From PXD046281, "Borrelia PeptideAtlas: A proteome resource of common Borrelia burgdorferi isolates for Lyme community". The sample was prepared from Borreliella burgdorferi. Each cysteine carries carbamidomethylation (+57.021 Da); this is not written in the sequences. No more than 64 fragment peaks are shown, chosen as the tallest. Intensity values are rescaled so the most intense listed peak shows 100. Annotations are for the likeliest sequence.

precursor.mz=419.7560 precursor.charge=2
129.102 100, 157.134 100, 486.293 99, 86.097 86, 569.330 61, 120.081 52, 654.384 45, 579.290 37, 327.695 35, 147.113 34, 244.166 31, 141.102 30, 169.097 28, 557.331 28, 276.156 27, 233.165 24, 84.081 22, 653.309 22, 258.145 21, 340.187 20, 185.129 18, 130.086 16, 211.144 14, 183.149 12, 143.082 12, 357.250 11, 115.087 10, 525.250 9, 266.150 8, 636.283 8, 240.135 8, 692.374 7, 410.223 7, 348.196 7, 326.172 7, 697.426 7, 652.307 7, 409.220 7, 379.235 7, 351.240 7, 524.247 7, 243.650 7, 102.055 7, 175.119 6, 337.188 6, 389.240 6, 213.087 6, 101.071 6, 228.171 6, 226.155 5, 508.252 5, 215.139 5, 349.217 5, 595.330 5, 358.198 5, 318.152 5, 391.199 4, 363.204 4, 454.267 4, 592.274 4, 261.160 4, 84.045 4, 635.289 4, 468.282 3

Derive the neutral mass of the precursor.
By the relation M = (m/z − 1.00728) × 2, M is 837.497 Da.

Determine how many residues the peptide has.
It has 7 residues.

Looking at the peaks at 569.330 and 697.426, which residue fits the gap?
A gap of 128.096 fits lysine (K), residue mass 128.095.

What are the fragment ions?
Imm-K-NH3 84.08
Imm-L/I 86.10
y1-H2O 129.10
y1-NH3 130.09
y1 147.11
y2-H2O 226.16
y2 244.17
int PDL 326.17
y6++ 349.22
y3 357.25
y4-H2O 454.27
y5 569.33
y6 697.43

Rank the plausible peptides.
(ac)-VKPDLPK
Match confidence: very strong

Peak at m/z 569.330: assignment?
m/z 569.330, ion y5, the last 5 residues (PDLPK), charge 1+.